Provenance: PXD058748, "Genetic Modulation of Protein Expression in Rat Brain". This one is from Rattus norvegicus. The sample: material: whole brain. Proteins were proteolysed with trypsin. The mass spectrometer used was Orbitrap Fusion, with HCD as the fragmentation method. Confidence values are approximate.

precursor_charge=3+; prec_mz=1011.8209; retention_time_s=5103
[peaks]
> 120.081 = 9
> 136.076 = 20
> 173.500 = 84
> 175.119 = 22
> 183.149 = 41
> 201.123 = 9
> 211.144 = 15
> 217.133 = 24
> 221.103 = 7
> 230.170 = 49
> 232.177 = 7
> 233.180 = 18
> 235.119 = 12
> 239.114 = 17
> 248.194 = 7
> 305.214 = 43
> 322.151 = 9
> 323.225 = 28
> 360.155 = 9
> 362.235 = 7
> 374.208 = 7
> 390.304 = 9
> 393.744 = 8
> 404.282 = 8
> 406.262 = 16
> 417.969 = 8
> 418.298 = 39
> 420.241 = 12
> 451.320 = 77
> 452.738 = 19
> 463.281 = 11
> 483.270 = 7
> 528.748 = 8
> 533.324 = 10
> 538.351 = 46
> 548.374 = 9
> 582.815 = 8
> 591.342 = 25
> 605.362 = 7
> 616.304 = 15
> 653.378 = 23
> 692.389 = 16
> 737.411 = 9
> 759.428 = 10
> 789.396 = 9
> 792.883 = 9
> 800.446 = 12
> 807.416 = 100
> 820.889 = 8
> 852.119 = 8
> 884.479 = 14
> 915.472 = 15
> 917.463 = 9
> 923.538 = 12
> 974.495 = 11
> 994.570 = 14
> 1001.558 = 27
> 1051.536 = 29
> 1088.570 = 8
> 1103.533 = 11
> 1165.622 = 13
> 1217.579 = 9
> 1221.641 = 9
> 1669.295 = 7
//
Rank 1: (tmtpro)-TGQTDPFLGM(ox)M(ox)MGLGGGMDFDSK(tmtpro) - 30%; alternatively (tmtpro)-TGQTDPFLGMM(ox)M(ox)GLGGGMDFDSK(tmtpro) - 30%; alternatively (tmtpro)-TGQTDPFLGM(ox)MM(ox)GLGGGMDFDSK(tmtpro) - 25%
The doubt is over which residue is modified.
Source protein: NAD-dependent protein deacetylase sirtuin-2 (Sirt2, Q5RJQ4)
Position in protein: 253-275
Organism: Rattus norvegicus
Measured neutral mass: 3032.441 Da
Assigned peaks under the best match:
120.081 Imm-F
305.214 intact tag
360.155 int DPF
406.262 b1
451.320 y1
463.281 b2
538.351 y2
591.342 b3
653.378 y3
692.389 b4
800.446 y4
807.416 b5
915.472 y5
1051.536 b7
1103.533 y7
1217.579 y9
1221.641 b9